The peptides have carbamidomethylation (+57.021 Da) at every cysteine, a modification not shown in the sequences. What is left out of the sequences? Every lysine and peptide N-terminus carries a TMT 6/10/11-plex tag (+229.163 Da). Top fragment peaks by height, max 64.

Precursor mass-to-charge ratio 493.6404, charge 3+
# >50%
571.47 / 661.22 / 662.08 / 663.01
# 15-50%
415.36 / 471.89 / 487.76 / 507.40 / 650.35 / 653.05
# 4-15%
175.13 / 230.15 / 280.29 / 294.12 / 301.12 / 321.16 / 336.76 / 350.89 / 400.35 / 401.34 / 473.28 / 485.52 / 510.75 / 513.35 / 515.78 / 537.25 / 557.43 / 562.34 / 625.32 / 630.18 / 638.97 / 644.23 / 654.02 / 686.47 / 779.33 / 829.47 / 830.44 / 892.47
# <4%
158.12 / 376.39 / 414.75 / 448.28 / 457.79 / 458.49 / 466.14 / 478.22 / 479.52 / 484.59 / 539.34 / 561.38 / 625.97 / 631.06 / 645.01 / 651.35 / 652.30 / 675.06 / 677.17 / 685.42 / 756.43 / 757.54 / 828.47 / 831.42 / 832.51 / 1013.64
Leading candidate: KLELAQYR
Conf.: 0.99
Mods: only the fixed ones; Calculated monoisotopic mass: 1477.9022 Da; Precursor error: -1.9 ppm; Intensity explained: 39%; Backbone bonds with an ion: 7 of 7
Peak identities:
* 158.12 = y1-NH3+
* 175.13 = y1+
* 321.16 = y2-NH3+
* 415.36 = b3++
* 466.14 = y3+
* 471.89 = b4++
* 487.76 = parent-H2O+++
* 507.40 = b5++
* 537.25 = y4+
* 571.47 = b6++
* 650.35 = y5+
* 651.35 = y5+ M+1
* 653.05 = b7++
* 779.33 = y6+
* 829.47 = b3+
* 830.44 = b3+ M+1
* 892.47 = y7+
* 1013.64 = b5+

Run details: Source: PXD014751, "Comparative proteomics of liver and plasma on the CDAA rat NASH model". Derived from Rattus norvegicus. Recorded for this sample: strain: Han Wistar (RjHan:WI); time: 12 weeks on diet; diet: CDAA and CSAA animals mixed in one TMT plex. Digestion enzyme: trypsin. The peptide ions were fragmented by CID; the mass spectrometer was Orbitrap Fusion Lumos. Expect fragment mass errors of up to 0.5 m/z.